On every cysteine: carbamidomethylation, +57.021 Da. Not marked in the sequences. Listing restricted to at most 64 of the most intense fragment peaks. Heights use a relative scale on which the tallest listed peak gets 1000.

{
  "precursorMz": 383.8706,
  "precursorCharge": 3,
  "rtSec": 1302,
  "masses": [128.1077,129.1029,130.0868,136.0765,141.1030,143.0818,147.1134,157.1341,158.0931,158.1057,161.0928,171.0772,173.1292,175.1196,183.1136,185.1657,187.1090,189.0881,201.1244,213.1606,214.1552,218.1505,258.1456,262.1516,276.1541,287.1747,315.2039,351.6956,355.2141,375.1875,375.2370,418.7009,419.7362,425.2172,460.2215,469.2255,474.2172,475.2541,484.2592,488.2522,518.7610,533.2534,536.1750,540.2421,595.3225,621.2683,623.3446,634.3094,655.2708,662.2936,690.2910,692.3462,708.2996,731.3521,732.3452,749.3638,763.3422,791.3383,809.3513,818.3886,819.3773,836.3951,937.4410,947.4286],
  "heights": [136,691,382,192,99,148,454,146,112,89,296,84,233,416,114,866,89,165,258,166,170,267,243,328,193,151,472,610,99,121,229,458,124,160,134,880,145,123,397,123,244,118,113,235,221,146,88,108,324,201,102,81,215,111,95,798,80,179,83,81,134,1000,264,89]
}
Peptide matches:
- IVTSGMREEK, probability 99%
Modified residues: none
Formula: C47H84N14O17S
Calculated monoisotopic mass: 1148.5860 Da
Precursor error: +3.5 ppm
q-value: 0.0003
Protein match: Filensin (BFSP1, Q12934)
Protein positions: 202-211
Neutral mass: 1148.590 Da
Cleavage: one end was not made by the enzyme
Stretches of unproven order: M6-E8
Peak labels: 129.1029 (y1-H2O), 130.0868 (y1-NH3), 147.1134 (y1), 161.0928 (internal-TS-CO), 171.0772 (internal-TS-H2O), 173.1292 (internal-VT-CO), 183.1136 (internal-VT-H2O), 185.1657 (a2), 189.0881 (internal-TS), 201.1244 (internal-VT), 213.1606 (b2), 258.1456 (y2-H2O), 276.1541 (y2), 375.1875 (y6++), 418.7009 (y7++), 460.2215 (y8-H2O++), 469.2255 (y8++), 474.2172 (internal-GMRE), 518.7610 (y9++), 692.3462 (y5), 731.3521 (y6-H2O), 732.3452 (y6-NH3), 749.3638 (y6), 818.3886 (y7-H2O), 819.3773 (y7-NH3), 836.3951 (y7), 937.4410 (y8)

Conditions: Origin (species): Homo sapiens. Sample details: material: lens fiber cells; extract: urea-insoluble fraction; lens region: outer nucleus. Cleaved with trypsin. MS/MS on Q Exactive, fragmentation by HCD.